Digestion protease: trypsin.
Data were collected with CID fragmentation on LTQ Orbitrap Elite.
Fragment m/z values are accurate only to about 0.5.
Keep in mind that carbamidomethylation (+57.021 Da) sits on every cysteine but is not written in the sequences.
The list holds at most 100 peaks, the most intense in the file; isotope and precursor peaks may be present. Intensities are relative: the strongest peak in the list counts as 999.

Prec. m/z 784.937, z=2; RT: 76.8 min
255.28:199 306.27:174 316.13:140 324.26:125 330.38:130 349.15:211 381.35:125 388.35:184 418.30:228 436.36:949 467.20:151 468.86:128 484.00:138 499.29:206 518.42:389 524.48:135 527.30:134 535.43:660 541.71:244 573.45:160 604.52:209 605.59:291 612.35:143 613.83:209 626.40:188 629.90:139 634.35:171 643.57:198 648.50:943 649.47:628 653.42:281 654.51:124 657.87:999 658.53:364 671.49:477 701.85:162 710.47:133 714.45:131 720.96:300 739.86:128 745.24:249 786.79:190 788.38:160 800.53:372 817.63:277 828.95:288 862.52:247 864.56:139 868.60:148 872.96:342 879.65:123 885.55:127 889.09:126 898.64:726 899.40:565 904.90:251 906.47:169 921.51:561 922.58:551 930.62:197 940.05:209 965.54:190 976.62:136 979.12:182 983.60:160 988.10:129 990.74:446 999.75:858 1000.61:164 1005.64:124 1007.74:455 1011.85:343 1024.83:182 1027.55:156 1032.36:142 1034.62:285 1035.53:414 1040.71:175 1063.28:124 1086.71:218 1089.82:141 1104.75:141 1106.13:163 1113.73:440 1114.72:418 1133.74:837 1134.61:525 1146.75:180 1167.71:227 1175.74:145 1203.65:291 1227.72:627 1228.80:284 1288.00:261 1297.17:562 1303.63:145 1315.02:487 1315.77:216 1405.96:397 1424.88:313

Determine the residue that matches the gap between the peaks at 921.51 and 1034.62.
The residue mass of leucine or isoleucine (L/I) is 113.08, which matches the gap of 113.11.

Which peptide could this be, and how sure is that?
1. (+27.99)-LLSGGNTLHLVSTTK (fairly confident)

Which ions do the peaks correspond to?
* 255.28 = b2
* 324.26 = b3-H2O
* 381.35 = b4-H2O
* 418.30 = y4-H2O
* 436.36 = y4
* 535.43 = y5
* 648.50 = y6
* 653.42 = b7-H2O
* 654.51 = b7-H2O isotope
* 657.87 = y13²⁺
* 671.49 = b7
* 714.45 = y14²⁺
* 898.64 = y8
* 921.51 = b9
* 999.75 = y9
* 1000.61 = y9 isotope
* 1034.62 = b10
* 1113.73 = y10
* 1133.74 = b11
* 1134.61 = b11 isotope
* 1227.72 = y12
* 1228.80 = y12 isotope

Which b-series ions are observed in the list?
b2, b7, b9, b10 and b11.